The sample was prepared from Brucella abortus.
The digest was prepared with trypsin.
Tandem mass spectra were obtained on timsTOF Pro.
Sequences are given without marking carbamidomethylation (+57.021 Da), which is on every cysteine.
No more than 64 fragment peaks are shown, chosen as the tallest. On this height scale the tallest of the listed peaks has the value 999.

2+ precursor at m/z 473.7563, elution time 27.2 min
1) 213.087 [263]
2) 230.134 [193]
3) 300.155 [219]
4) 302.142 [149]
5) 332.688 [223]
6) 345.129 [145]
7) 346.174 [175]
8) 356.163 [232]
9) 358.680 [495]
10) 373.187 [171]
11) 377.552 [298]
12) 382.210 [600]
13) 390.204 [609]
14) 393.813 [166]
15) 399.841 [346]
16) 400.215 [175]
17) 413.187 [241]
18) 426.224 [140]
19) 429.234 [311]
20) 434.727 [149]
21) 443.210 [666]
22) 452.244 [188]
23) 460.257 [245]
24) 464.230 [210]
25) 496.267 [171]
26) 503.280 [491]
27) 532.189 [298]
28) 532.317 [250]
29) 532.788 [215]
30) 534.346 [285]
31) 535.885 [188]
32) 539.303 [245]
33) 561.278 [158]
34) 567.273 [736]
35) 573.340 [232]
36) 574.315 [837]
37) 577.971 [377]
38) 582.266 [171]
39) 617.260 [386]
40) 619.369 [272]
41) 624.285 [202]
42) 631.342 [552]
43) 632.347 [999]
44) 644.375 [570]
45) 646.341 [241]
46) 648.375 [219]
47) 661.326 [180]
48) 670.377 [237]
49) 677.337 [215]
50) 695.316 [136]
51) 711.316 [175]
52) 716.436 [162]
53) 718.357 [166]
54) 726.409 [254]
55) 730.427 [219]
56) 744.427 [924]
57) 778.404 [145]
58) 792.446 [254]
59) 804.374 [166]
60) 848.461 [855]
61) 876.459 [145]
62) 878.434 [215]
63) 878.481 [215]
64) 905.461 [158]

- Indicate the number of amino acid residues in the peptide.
  It contains 10 residues.

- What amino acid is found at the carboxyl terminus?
  Lysine (K).

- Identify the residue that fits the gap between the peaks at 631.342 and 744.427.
  Subtraction gives 113.085, which matches the residue mass of leucine or isoleucine (L/I) (113.084).

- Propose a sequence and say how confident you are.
  AMLGALDAGK
Confidence in the match: 0.99
Other possibilities: nothing close

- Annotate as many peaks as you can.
  300.155 -> internal ALD, 373.187 -> b4, 390.204 -> y4, 426.224 -> b5-H2O, 429.234 -> y9-H2O^2, 503.280 -> y5, 539.303 -> b6-H2O, 574.315 -> y6, 631.342 -> y7, 726.409 -> y8-H2O, 744.427 -> y8

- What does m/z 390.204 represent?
  Peak at m/z 390.204, assigned y4: the last 4 residues (DAGK), charge 1+.